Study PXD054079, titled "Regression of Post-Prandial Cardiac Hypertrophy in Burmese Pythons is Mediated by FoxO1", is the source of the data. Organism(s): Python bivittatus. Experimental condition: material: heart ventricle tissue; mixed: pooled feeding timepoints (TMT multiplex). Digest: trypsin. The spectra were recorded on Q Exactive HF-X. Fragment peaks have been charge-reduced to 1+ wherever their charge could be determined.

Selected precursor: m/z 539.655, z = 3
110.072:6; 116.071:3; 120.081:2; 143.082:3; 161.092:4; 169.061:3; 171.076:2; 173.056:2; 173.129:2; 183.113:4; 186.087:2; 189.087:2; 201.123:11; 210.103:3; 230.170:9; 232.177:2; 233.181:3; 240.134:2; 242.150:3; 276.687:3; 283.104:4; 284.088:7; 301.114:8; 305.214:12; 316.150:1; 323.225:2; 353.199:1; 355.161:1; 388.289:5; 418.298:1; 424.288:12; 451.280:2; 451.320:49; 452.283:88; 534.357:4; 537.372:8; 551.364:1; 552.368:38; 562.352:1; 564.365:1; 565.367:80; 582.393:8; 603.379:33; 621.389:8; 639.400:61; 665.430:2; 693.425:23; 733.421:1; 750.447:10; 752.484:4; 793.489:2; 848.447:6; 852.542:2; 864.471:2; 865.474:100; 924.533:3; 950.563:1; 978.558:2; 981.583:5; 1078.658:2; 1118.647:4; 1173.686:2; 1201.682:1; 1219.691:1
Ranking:
1) (+304.21)-FIQGDISTK(+304.21) 99%
Mods: a TMTpro tag on the N-terminus and a TMTpro tag on K9
Formula: C61[13C]14H123N13[15N]4O21
Intensity explained: 82%
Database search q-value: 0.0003
From protein: propionyl-CoA carboxylase (LOC103054318, A0A9F2PML3)
Location: 43-51
Fragment matches: imm(F) at 120.081 | internal-ST-CO at 161.092 | internal-ST-H2O at 171.076 | internal-GD at 173.056 | internal-IS-CO at 173.129 | internal-IS-H2O at 183.113 | internal-QG at 186.087 | internal-ST at 189.087 | internal-IS at 201.123 | internal-IQ at 242.150 | y2++ at 276.687 | internal-QGD at 301.114 | intact tag at 305.214 | internal-DIS at 316.150 | a1 at 424.288 | y1 at 451.320 | b1 at 452.283 | y2-H2O at 534.357 | a2 at 537.372 | y2 at 552.368 | b2 at 565.367 | y3-H2O at 621.389 | y3 at 639.400 | a3 at 665.430 | b3 at 693.425 | b4-NH3 at 733.421 | b4 at 750.447 | y4 at 752.484 | b5-NH3 at 848.447 | b5 at 865.474 | y6 at 924.533 | a6 at 950.563 | b6 at 978.558